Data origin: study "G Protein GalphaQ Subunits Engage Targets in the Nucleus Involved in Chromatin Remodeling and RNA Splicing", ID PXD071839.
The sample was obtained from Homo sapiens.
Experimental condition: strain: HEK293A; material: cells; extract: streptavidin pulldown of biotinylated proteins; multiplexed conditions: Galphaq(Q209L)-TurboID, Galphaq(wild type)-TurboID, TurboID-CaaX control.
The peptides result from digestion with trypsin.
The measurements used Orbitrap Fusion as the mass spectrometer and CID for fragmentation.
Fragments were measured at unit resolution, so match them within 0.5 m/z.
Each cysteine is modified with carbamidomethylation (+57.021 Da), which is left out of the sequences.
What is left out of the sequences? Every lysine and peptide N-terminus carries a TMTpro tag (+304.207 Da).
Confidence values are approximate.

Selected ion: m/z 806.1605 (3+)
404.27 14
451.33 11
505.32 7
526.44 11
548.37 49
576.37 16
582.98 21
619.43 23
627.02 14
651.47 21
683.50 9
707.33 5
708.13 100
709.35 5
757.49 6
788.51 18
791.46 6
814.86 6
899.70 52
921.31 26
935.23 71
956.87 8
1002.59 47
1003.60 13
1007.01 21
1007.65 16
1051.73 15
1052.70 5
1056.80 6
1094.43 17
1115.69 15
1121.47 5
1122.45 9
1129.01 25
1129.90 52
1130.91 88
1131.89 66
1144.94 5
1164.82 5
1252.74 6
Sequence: VTAPDVDLHLKAPK
Conf.: 99%
Mass error: -3.1 ppm
Protein: Neuroblast differentiation-associated protein AHNAK (AHNAK, Q09666)
Position in protein: 4916-4929
Neutral mass: 2415.460 Da
Order not shown by the fragments: P4-D5, V6-D7
Interpreted peaks: 404.27 -> b1; 451.33 -> y1; 505.32 -> b2; 526.44 -> y4^2+; 548.37 -> y2; 576.37 -> b3; 582.98 -> y5^2+; 619.43 -> y3; 627.02 -> b9^2+; 651.47 -> y6^2+; 683.50 -> b10^2+; 708.13 -> y7^2+; 788.51 -> b5; 814.86 -> y9^2+; 899.70 -> b11^2+; 921.31 -> y11^2+; 935.23 -> b12^2+; 956.87 -> y12^2+; 1002.59 -> b7; 1003.60 -> b7 isotope; 1007.01 -> y13^2+; 1051.73 -> y4; 1052.70 -> y4 isotope; 1115.69 -> b8; 1164.82 -> y5; 1252.74 -> b9